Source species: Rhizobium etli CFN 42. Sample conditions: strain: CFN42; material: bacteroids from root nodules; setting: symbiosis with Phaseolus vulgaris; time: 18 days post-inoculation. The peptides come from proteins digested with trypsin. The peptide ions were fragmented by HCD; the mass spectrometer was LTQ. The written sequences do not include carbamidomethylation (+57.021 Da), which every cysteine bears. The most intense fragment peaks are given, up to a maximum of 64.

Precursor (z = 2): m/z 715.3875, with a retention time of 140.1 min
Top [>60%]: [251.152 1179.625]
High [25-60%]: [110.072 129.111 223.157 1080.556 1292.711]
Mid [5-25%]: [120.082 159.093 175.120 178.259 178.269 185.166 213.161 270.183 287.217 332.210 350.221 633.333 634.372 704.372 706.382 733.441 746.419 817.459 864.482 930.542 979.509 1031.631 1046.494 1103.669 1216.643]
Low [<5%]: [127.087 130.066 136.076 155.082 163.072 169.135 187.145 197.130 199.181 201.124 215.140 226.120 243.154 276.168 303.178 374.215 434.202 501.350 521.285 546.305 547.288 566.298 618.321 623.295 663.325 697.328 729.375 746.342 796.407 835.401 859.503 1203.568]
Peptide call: HLVTDMVLFAAGR, near certain
Mods: none
Explained intensity: 64%
Cleavages seen: 11 of 12
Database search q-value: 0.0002
Measured neutral mass: 1428.760 Da
Assigned peaks: y11 = 1179.625, b2 = 251.152, y10 = 1080.556, a2 = 223.157, imm(H) = 110.072, y12 = 1292.711, b3-H2O = 332.210, y8 = 864.482, y1 = 175.120, b3 = 350.221, y9 = 979.509, precursor-H2O++ = 706.382, imm(F) = 120.082, int LV-CO = 185.166, y6 = 634.372, y7 = 733.441, int LV = 213.161, y5 = 521.285, int VT = 201.124, y4 = 374.215, b5 = 566.298, y3 = 303.178, b7 = 796.407